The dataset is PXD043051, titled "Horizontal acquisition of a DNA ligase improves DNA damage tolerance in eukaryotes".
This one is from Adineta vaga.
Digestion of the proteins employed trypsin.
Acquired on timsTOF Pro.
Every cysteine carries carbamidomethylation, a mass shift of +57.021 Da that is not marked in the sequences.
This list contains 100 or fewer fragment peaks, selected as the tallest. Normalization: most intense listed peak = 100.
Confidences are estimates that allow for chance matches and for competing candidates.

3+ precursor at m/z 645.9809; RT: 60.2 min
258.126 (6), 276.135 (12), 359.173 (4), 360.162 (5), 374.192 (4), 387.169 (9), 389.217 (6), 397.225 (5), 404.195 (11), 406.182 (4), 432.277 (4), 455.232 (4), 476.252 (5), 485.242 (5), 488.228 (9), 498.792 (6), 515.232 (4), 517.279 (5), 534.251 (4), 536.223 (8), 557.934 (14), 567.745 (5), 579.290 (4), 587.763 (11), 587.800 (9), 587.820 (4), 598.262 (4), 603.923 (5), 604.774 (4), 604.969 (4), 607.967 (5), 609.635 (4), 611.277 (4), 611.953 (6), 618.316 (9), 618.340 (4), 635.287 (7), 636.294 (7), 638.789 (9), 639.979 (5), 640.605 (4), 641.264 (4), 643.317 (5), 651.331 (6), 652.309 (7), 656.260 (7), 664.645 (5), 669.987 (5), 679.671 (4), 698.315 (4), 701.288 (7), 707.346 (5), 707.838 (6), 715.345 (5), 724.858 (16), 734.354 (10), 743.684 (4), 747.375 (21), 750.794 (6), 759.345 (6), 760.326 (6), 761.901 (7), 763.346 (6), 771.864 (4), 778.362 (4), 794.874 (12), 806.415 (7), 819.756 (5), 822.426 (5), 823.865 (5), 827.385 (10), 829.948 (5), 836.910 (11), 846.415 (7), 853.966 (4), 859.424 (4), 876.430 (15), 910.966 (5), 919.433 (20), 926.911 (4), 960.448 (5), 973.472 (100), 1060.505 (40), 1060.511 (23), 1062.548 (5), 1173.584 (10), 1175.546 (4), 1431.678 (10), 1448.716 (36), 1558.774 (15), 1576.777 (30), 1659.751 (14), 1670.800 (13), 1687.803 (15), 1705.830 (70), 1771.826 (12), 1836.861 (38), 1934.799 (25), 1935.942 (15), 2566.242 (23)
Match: VMEQFQLSPEEWEKR
ID confidence: secure
Competing matches: nothing close
Chemical formula: C86H130N22O27S
Mass error: +0.6 ppm
Share of listed intensity explained: 50%
Bonds covered: 11 of 14
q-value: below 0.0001
Neutral mass: 1934.921 Da
Annotated peaks:
- 618.340: y4
- 747.375: y5
- 374.192: y5++
- 973.472: y7
- 1060.505: y8
- 1173.584: y9
- 651.331: y10++
- 1448.716: y11
- 724.858: y11++
- 1576.777: y12
- 1705.830: y13
- 1836.861: y14
- 360.162: b3
- 635.287: b5
- 763.346: b6
- 876.430: b7
- 1060.511: b9
- 1431.678: y11-NH3
- 1558.774: y12-H2O
- 1687.803: y13-H2O
- 639.979: precursor-H2O+++
- 276.135: int. QF
- 389.217: int. FQL
- 404.195: int. QFQ
- 476.252: int. FQLS
- 517.279: int. QFQL